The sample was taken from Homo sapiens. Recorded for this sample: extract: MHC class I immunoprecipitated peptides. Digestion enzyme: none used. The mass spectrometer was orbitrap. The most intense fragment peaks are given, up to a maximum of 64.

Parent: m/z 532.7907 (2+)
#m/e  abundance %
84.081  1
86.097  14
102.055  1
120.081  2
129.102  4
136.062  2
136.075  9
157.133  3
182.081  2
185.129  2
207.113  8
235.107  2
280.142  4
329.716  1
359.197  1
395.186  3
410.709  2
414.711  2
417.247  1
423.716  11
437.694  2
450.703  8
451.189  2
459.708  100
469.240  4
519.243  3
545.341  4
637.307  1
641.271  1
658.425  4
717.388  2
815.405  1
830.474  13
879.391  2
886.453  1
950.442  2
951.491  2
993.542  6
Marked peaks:
mz,ion
417.247,y3+ +ERL
545.341,y4+ +K
658.425,y5+ +I
329.716,y5++
830.474,y7+ +GD
993.542,y8+ +Y
235.107,b2+ +AY
207.113,a2+
84.081,Imm-K-NH3
86.097,Imm-L/I
102.055,Imm-E
136.075,Imm-Y
Likeliest peptide: AYGDIKERL
How sure: almost certain, 99%
Modifications: none
Precursor mass error: +0.6 ppm
Matched intensity: 28%
Bonds covered: 5 of 8
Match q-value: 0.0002
Protein's organism: Homo sapiens
Neutral mass: 1063.567 Da
Stretches of unproven order: G3-D4, E7-L9